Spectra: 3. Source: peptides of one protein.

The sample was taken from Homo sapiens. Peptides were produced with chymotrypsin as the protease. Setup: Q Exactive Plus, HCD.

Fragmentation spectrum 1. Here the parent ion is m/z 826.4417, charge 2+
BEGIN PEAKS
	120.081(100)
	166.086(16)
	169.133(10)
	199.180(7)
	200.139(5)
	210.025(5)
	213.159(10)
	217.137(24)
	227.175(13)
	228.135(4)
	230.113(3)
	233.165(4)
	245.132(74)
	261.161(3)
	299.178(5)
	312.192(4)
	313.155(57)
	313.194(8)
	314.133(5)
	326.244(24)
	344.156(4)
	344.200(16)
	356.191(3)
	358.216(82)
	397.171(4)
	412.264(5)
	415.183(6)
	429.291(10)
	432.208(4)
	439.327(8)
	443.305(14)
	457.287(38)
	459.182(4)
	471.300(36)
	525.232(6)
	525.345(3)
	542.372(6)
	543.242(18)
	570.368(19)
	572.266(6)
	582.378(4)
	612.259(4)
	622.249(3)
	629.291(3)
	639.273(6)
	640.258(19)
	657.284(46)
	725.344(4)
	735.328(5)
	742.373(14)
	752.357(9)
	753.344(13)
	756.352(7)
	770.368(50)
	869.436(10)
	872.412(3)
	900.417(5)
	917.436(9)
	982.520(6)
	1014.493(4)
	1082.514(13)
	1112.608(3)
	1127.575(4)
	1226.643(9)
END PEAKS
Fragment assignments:
m/z 120.081: imm F
m/z 166.086: y1
m/z 199.180: int II-CO
m/z 200.139: int NI-CO
m/z 213.159: int IV
m/z 217.137: a2
m/z 227.175: int II
m/z 228.135: int NI
m/z 230.113: int TQ
m/z 233.165: int IF-CO
m/z 245.132: b2
m/z 261.161: int IF
m/z 313.155: y2
m/z 314.133: int PTD
m/z 326.244: int IIV
m/z 344.156: int TQN
m/z 356.191: int QNI
m/z 358.216: b3
m/z 415.183: int PTDT
m/z 443.305: a4
m/z 457.287: int MIIV
m/z 459.182: int DTQN
m/z 471.300: b4
m/z 542.372: a5
m/z 543.242: int PTDTQ
m/z 570.368: b5
m/z 657.284: int PTDTQN
m/z 752.357: y6-NH3
m/z 1082.514: y9
m/z 1112.608: b10
m/z 1226.643: b11
Ranking:
1. LMIIVPTDTQNIFF (prob. 0.99)

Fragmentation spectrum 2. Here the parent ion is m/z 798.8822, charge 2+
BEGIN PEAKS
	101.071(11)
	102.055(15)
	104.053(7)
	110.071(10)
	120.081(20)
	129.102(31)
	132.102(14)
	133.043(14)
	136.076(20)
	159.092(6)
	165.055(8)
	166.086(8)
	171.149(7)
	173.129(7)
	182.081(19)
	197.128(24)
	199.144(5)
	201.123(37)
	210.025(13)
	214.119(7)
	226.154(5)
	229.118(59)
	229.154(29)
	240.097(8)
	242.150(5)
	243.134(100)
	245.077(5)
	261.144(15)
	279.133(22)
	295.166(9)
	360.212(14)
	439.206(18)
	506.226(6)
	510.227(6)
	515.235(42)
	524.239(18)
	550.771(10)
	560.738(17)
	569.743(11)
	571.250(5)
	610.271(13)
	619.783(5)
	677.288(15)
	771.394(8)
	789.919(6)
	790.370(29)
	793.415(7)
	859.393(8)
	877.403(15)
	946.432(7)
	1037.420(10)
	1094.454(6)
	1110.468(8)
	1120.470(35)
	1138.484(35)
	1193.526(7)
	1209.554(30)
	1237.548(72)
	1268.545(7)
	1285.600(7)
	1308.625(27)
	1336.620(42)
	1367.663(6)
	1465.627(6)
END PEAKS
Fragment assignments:
m/z 102.055: imm E
m/z 120.081: imm F
m/z 132.102: y1
m/z 133.043: imm C(cam)
m/z 171.149: int VV-CO
m/z 173.129: int LS-CO
m/z 199.144: int VV
m/z 201.123: int LS
m/z 229.118: int VE
m/z 243.134: y2-H2O
m/z 245.077: int DE
m/z 261.144: y2
m/z 360.212: y3
m/z 439.206: b7²⁺
m/z 560.738: b9-H2O²⁺
m/z 569.743: b9²⁺
m/z 610.271: b10-H2O²⁺
m/z 677.288: b5
m/z 790.370: b6
m/z 859.393: b7-H2O
m/z 877.403: b7
m/z 1120.470: b9-H2O
m/z 1138.484: b9
m/z 1209.554: a10
m/z 1237.548: b10
m/z 1308.625: a11
m/z 1336.620: b11
Ranking:
1. FRDEELSC(cam)TVVEL (prob. 0.99)

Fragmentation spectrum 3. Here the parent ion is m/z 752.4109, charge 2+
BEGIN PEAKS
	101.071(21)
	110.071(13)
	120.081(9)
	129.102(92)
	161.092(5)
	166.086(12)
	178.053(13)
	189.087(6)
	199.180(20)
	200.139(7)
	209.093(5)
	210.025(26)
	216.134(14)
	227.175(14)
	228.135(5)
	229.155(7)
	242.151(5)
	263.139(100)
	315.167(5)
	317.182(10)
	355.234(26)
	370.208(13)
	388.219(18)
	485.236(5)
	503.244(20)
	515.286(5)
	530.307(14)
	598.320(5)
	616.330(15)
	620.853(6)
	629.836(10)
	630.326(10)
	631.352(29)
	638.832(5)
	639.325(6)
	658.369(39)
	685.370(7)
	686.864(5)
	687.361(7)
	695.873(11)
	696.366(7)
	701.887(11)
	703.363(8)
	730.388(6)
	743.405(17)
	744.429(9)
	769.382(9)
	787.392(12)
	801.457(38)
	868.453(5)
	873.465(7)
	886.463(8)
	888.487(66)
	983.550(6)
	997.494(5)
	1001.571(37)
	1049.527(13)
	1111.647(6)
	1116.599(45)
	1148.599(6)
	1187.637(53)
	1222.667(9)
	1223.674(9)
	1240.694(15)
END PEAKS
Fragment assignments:
m/z 161.092: a2
m/z 189.087: b2
m/z 200.139: int KA
m/z 216.134: int SK
m/z 228.135: y2-H2O
m/z 315.167: int KAD
m/z 317.182: b3
m/z 370.208: b4-H2O
m/z 388.219: b4
m/z 485.236: b5-H2O
m/z 503.244: b5
m/z 530.307: y5
m/z 598.320: b6-H2O
m/z 616.330: b6
m/z 629.836: b13²⁺
m/z 631.352: y6
m/z 658.369: y13²⁺
m/z 686.864: b14²⁺
m/z 687.361: b14²⁺ isotope
m/z 701.887: y14²⁺
m/z 703.363: b7
m/z 743.405: precursor-H2O²⁺
m/z 744.429: y7
m/z 801.457: y8
m/z 873.465: b9
m/z 888.487: y9
m/z 1001.571: y10
m/z 1116.599: y11
m/z 1187.637: y12
Ranking:
1. TSKADLSGITGARNL (prob. 0.99)

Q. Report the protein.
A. Alpha-1-antichymotrypsin (SERPINA3, P01011).

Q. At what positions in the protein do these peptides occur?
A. FRDEELSCTVVEL (254-266), TSKADLSGITGARNL (338-352), LMIIVPTDTQNIFF (400-413).

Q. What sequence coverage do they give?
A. 42 of 423 amino acid residues (10%).